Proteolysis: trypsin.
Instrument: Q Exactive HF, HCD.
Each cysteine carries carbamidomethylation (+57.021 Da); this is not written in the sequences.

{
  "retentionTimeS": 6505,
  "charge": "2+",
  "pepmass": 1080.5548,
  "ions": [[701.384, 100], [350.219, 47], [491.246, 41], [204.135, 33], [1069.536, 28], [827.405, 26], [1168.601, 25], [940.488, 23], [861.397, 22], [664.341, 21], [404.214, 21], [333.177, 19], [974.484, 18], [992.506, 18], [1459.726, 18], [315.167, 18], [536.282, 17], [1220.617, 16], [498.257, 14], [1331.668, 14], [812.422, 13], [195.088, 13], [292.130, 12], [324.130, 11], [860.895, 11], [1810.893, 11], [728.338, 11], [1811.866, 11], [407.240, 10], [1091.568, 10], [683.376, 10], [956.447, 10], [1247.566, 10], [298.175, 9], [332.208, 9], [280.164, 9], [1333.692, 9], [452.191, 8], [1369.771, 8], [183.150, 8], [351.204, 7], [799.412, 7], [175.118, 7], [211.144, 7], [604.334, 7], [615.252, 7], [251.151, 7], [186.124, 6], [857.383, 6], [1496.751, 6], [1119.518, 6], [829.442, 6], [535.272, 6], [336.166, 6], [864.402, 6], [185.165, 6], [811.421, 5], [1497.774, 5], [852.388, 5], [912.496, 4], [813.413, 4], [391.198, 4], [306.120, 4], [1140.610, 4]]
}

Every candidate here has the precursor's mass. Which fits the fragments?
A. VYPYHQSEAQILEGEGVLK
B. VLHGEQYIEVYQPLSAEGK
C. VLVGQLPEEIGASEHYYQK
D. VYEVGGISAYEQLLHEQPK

Answer: B

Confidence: 0.99
Fragment ions:
  204.135 y(2)
  333.177 y(3)
  404.214 y(4)
  491.246 y(5)
  604.334 y(6)
  701.384 y(7)
  829.442 y(8)
  992.506 y(9)
  1091.568 y(10)
  1220.617 y(11)
  1333.692 y(12)
  1496.751 y(13)
  1810.893 y(16)
  974.484 y(17)^2+
  350.219 b(3)
  407.240 b(4)
  536.282 b(5)
  664.341 b(6)
  827.405 b(7)
  940.488 b(8)
  1069.536 b(9)
  535.272 b(9)^2+
  1168.601 b(10)
  1331.668 b(11)
  1459.726 b(12)
  186.124 y(2)-H2O
  315.167 y(3)-H2O
  683.376 y(7)-H2O
  812.422 y(8)-NH3
  332.208 b(3)-H2O
  185.165 a(2)
  799.412 a(7)
  912.496 a(8)
  1140.610 a(10)
  183.150 internal PL-CO
  195.088 internal HG
  211.144 internal PL
  251.151 internal LH
  280.164 internal PLS-H2O
  292.130 internal QY
  298.175 internal PLS
  306.120 internal HGE-H2O
  324.130 internal HGE
  391.198 internal VYQ
  452.191 internal HGEQ
  498.257 internal PLSAE